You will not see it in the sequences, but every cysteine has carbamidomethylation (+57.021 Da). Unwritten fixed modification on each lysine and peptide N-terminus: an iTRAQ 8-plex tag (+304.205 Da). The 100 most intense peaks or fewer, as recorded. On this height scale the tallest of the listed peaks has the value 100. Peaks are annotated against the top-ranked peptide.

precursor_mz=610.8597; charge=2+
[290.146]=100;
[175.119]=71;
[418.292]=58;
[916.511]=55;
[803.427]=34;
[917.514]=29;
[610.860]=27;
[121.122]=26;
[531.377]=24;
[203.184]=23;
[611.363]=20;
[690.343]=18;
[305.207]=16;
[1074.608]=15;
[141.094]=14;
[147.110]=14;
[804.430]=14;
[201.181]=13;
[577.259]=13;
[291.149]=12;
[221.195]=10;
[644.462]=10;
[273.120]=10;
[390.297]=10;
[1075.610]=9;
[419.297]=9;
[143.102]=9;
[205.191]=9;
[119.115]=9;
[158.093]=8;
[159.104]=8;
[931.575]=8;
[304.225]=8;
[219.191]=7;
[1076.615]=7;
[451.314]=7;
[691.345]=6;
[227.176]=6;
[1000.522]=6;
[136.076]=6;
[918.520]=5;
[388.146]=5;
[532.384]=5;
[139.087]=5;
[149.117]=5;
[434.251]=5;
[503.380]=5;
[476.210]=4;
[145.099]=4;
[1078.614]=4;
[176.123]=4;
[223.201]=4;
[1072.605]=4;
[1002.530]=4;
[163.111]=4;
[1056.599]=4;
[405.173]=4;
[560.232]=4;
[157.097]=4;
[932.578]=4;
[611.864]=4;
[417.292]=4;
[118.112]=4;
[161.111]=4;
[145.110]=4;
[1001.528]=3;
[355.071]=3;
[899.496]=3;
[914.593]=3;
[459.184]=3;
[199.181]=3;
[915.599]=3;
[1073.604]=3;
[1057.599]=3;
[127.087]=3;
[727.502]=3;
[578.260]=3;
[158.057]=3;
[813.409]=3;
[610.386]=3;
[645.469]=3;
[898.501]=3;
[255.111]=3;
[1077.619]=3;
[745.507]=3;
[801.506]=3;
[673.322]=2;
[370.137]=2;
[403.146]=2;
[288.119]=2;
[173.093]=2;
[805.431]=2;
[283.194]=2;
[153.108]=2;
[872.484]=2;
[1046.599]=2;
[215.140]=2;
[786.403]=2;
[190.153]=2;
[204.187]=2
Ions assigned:
175.119  y1 +R
290.146  y2 +D
405.173  y3 +D
476.210  y4 +A
577.259  y5 +T
690.343  y6 +L
803.427  y7 +L
418.292  b1 +L
531.377  b2 +L
644.462  b3 +L
745.507  b4 +T
931.575  b6 +AD
1046.599  b7 +D
158.093  y1-NH3
273.120  y2-NH3
388.146  y3-NH3
459.184  y4-NH3
560.232  y5-NH3
673.322  y6-NH3
786.403  y7-NH3
727.502  b4-H2O
390.297  a1
503.380  a2
610.860  prec^2
173.093  int TA
199.181  int LL-CO
215.140  int LT
227.176  int LL
288.119  int TAD
403.146  int TADD
118.112  reporter
119.115  reporter
121.122  reporter
176.123  y1 isotope
291.149  y2 isotope
419.297  b1 isotope
532.384  b2 isotope
578.260  y5 isotope
611.363  prec^2 isotope
611.864  prec^2 2nd isotope
645.469  b3 isotope
691.345  y6 isotope
804.430  y7 isotope
805.431  y7 2nd isotope
932.578  b6 isotope
Sequence: LLLTADDR
Probability: 99%
Modifications: only the fixed ones; Monoisotopic mass: 1219.7079 Da; Backbone bonds with an ion: 7 of 7; Neutral mass: 1219.705 Da; Specificity: one end was not made by the enzyme; Order not fixed by the main ion series: none

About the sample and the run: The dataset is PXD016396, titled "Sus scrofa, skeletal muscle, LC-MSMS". Sample from Sus scrofa domesticus. The sample: run type: fraction series; strain: Duroc x Landrace x Large White crossbred; material: longissimus dorsi skeletal muscle; multiplexed diets: control (1.31% lysine), lysine deficiency (0.83% lysine), lysine rescue, pooled reference; fraction: 14. The digesting enzyme was trypsin. Which instrument and fragmentation? Orbitrap Fusion and HCD.